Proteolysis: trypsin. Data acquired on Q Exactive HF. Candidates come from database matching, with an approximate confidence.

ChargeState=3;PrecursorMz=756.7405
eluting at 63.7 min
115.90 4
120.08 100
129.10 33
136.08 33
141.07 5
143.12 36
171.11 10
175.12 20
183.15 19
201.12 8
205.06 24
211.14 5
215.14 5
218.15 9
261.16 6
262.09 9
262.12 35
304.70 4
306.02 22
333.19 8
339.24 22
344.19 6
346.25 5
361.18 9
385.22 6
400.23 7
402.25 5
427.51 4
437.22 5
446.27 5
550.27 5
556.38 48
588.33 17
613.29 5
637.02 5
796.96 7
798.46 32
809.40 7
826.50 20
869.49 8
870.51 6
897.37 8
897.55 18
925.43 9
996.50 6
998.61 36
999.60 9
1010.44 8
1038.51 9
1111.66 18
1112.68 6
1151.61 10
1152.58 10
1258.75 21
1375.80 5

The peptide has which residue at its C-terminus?
Lysine (K).

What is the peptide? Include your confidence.
M[Oxidation]GGSSGALYGLFLTAAAQPLKAK
Estimated confidence: confident, 99%

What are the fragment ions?
218.15 → y(2)
346.25 → y(3)
556.38 → y(5)
826.50 → y(8)
897.55 → y(9)
998.61 → y(10)
1111.66 → y(11)
1258.75 → y(12)
205.06 → b(2)
262.09 → b(3)
897.37 → b(10)
1010.44 → b(11)
129.10 → y(1)-H2O
201.12 → y(2)-NH3
141.07 → b(2)-CH4SO
613.29 → b(8)-CH4SO
143.12 → int. GL-CO
171.11 → int. GL
183.15 → int. PL-CO
211.14 → int. PL
215.14 → int. LT
261.16 → int. LF
339.24 → int. PLK
120.08 → Imm-F
136.08 → Imm-Y